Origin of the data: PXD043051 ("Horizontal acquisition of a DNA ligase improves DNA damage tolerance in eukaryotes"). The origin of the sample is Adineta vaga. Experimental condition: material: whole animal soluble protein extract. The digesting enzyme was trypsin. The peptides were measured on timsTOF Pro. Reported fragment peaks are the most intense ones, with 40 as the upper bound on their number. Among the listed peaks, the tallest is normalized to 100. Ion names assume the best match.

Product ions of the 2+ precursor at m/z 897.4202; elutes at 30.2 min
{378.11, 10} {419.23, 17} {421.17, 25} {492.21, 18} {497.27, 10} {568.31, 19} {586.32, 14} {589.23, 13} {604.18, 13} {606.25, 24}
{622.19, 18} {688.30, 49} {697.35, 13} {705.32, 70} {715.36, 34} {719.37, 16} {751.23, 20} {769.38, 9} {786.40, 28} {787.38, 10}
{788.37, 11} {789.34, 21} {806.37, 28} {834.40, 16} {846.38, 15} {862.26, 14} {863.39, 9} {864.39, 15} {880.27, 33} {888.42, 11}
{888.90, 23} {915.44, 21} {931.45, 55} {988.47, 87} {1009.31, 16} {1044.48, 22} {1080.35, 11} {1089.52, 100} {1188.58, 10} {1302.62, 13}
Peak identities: 419.23 (y(4)), 421.17 (b(4)), 492.21 (b(5)), 589.23 (b(6)-NH3), 606.25 (b(6)), 688.30 (b(7)-NH3), 705.32 (b(7)), 719.37 (y(8)), 787.38 (y(17)^2), 789.34 (b(8)-NH3), 806.37 (b(8)), 834.40 (y(9)), 863.39 (b(9)), 888.42 (prec-H2O^2), 888.90 (prec-NH3^2), 931.45 (y(10)), 988.47 (y(11)), 1089.52 (y(12)), 1188.58 (y(13)), 1302.62 (y(14))
Potential peptides:
* GYEAANVTGPN(deam)GGSVQGSK - high, 98%
Monoisotopic mass: 1792.8228 Da
Precursor error: +1.7 ppm
Backbone bonds with an ion: 10 of 18
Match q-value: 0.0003
From protein: CSD domain-containing protein (BJG266_LOCUS43721, A0A819RU58)
Residues: 107-125
Measured neutral mass: 1792.826 Da
Order not shown by the fragments: G1-Y2, E3-A4, G12-V15, Q16-K19